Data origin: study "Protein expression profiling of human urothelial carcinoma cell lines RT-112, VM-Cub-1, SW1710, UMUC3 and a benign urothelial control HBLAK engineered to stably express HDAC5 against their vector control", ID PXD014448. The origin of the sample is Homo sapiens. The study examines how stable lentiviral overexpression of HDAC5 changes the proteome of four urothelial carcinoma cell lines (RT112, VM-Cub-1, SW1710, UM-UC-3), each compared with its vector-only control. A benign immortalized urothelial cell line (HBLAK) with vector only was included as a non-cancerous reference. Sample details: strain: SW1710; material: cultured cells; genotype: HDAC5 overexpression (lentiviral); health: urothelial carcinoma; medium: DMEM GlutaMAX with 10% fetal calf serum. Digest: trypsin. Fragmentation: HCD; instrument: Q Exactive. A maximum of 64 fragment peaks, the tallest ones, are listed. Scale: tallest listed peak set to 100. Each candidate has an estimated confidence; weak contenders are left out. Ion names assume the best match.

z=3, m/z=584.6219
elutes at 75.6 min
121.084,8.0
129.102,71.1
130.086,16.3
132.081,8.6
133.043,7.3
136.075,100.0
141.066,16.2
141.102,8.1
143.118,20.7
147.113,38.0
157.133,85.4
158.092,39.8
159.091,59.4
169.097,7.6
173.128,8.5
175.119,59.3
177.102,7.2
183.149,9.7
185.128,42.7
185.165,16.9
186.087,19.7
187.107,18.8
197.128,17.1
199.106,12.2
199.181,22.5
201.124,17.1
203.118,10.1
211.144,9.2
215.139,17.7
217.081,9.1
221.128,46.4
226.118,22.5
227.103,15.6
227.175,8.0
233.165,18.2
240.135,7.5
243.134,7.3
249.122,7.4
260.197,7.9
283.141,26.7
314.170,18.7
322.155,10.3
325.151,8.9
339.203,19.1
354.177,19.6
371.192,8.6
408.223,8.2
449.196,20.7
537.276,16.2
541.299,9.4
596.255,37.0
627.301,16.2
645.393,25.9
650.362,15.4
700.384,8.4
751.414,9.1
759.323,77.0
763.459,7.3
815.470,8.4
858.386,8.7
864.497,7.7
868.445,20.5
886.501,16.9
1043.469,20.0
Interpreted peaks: 133.043 imm. C(cam), 136.075 imm. Y, 157.133 a2, 158.092 y1-17, 175.119 y1, 185.128 b2, 283.141 int. NPA, 314.170 b3, 354.177 int. PANA, 449.196 y3, 541.299 b5, 596.255 y4, 759.323 y5, 858.386 y6, 1043.469 y8
Candidate: AIELNPANAVYFC(+57.02)NR - 99%
Mods: carbamidomethylation on C13
Formula: C77H118N22O23S
Mass error: -1.3 ppm
Share of listed intensity explained: 42%
Bond coverage: 9 of 14
Source protein: Small glutamine-rich tetratricopeptide repeat-containing protein alpha (SGTA, O43765)
Position in protein: 117-131
Species: Homo sapiens
Measured neutral mass: 1750.844 Da
Probable second peptide in the scan: NASEMIDKLTLTFNR [z=3] - 186.087 b2, 537.276 y4, 650.362 y5, 751.414 y6, 864.497 y7